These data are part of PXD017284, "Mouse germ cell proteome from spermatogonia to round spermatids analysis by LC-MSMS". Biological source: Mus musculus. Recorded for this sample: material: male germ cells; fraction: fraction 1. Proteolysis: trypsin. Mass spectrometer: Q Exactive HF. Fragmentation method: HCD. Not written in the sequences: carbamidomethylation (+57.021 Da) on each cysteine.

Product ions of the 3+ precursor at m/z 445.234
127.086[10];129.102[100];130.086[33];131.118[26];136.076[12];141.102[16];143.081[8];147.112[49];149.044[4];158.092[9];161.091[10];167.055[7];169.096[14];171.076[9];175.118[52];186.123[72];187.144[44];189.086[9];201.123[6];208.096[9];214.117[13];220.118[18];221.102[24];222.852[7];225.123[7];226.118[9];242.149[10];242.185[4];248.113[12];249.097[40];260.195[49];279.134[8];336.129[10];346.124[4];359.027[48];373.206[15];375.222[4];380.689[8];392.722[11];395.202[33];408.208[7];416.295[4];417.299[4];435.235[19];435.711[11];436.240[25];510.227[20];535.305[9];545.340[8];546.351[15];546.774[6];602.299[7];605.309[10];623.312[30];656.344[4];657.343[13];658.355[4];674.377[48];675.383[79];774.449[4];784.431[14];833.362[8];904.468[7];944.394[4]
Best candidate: LQSTGNKTEDLK
ID confidence: 99%
Mods: none; Elemental formula: C55H96N16O22; Cleavages seen: 6 of 11; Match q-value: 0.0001; Stretches of unproven order: L1-Q2, S3-T4, G5-K7, T8-E9
Peak annotations: y(1)-H2O (129.102) | y(1) (147.112) | y(2) (260.195) | y(1)-NH3 (130.086) | b(2) (242.149) | y(5) (605.309) | b(2)-NH3 (225.123) | y(8) (904.468) | y(11)-NH3++ (602.299) | y(10)++ (546.774) | y(3) (375.222) | y(2)-H2O (242.185)